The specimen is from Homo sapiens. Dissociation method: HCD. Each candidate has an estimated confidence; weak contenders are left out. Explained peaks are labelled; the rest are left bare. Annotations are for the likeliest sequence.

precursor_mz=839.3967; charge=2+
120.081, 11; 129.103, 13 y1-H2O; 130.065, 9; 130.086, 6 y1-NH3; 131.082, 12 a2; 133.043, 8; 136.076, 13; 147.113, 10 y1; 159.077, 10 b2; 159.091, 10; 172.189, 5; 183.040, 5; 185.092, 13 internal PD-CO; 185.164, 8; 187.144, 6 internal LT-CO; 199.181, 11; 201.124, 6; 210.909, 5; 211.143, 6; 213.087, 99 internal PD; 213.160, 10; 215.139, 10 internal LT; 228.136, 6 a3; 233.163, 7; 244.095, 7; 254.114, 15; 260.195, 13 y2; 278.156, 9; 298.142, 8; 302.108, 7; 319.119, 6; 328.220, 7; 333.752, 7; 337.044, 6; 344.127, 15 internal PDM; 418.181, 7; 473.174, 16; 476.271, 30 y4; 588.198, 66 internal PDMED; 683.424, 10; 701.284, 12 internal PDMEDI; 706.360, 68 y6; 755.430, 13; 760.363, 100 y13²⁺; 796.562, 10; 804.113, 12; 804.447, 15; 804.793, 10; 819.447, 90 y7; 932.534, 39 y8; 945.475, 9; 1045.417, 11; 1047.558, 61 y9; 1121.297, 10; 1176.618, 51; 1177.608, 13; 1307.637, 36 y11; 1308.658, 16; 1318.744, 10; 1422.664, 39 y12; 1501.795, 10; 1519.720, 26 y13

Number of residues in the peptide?
Peptide length = 15 residues.

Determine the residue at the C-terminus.
K = lysine.

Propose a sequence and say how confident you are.
* SAPDMEDILTESEIK (prob. 0.99)